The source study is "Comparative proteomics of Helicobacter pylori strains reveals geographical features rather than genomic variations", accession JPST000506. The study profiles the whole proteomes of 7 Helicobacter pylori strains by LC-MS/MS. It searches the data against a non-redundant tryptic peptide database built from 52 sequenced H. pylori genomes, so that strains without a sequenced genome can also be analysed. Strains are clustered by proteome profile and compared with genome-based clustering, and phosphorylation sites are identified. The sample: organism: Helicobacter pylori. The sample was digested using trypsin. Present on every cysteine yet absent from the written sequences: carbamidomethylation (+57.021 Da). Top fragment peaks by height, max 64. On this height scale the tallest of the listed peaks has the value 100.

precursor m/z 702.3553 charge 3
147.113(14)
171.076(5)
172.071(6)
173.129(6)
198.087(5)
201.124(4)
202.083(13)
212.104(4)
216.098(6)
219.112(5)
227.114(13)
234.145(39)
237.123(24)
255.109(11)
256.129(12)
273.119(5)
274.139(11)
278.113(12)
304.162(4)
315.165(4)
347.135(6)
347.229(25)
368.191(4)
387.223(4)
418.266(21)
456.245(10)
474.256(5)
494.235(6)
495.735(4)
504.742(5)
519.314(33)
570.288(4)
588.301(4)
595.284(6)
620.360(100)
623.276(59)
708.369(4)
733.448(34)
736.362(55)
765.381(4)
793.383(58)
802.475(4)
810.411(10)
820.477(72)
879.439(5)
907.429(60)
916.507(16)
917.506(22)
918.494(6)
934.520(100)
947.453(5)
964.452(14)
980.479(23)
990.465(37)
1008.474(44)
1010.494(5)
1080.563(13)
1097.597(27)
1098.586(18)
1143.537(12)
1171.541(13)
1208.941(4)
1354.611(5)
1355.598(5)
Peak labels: y1 +K (147.113), y2 +S (234.145), y3 +L (347.229), y4 +A (418.266), y5 +T (519.314), y6 +T (620.360), y7 +I (733.448), y8 +S (820.477), y9 +N (934.520), b4 (494.235), b5 +E (623.276), b6 +L (736.362), b7 +G (793.383), b8 +N (907.429), b9 +T (1008.474), b9++ (504.742), b10 +Y (1171.541), y4-NH3++ (201.124), y9-H2O (916.507), y10-NH3 (1080.563), b2-NH3 (227.114), b9-H2O (990.465), b9-H2O++ (495.735), b12-H2O (1354.611), b12-NH3 (1355.598), a5 (595.284), a6 (708.369), a9 (980.479), a10 (1143.537), int(GN) (172.071), int(NT-H2O) (198.087), int(NS) (202.083), int(NT) (216.098), int(GNT-H2O) (255.109), int(TTA-H2O) (256.129), int(GNT) (273.119), int(TTA) (274.139), int(YN) (278.113), int(NSI) (315.165), int(ITTA) (387.223)
What it could be:
  SRYSELGNTYNSITTALSK (confidence 99%)
PTMs: none
Error: +0.2 ppm
Bond coverage: 15 of 18
Measured neutral mass: 2104.044 Da